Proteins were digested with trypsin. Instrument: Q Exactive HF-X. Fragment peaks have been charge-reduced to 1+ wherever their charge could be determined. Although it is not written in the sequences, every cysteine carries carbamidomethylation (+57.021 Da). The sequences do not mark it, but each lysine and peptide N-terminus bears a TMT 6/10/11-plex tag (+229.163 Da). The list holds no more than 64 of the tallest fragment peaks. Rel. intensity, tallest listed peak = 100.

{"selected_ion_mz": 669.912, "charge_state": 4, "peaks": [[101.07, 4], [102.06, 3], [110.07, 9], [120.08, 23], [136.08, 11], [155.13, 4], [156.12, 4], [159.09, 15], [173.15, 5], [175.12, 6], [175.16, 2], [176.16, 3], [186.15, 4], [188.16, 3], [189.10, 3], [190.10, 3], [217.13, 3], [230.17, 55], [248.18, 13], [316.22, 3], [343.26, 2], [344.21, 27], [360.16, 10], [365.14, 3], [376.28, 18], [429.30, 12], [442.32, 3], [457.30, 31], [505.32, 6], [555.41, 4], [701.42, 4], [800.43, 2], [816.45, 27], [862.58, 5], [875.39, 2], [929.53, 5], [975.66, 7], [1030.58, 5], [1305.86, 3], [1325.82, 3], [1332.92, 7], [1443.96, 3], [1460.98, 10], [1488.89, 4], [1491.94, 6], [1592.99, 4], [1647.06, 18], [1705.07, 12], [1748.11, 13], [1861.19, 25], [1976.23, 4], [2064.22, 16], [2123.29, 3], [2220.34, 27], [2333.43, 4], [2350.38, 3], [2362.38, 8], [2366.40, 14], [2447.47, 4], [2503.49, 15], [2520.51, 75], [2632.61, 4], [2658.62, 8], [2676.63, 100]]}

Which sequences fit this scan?
NLPFDLTWQKLKEK
Confidence: near certain, 99%

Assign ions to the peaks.
2676.63 parent | 230.17 intact tag | 457.30 b2 | 2220.34 y12 | 344.21 b1 | 816.45 b5 | 1861.19 y9 | 120.08 imm(F) | 1647.06 y7 | 376.28 y1 | 159.09 imm(W) | 1748.11 y8 | 429.30 a2 | 1460.98 y6 | 360.16 int. PFD | 975.66 y4 | 1332.92 y5 | 505.32 y2 | 862.58 y3 | 1030.58 b7 | 929.53 b6 | 1976.23 y10 | 2333.43 y13 | 701.42 b4 | 101.07 imm(Q) | 1443.96 y6-17 | 316.22 a1 | 102.06 imm(E) | 2123.29 y11

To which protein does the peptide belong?
Myelin expression factor 2 (MYEF2, Q9P2K5), residues 529 to 542.

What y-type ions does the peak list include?
y1, y2, y3, y4, y5, y6, y7, y8, y9, y10, y11, y12 and y13.

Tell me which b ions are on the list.
b1, b2, b4, b5, b6 and b7.

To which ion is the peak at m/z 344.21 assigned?
m/z 344.21 represents b1, namely the first residue (N), charge 1+.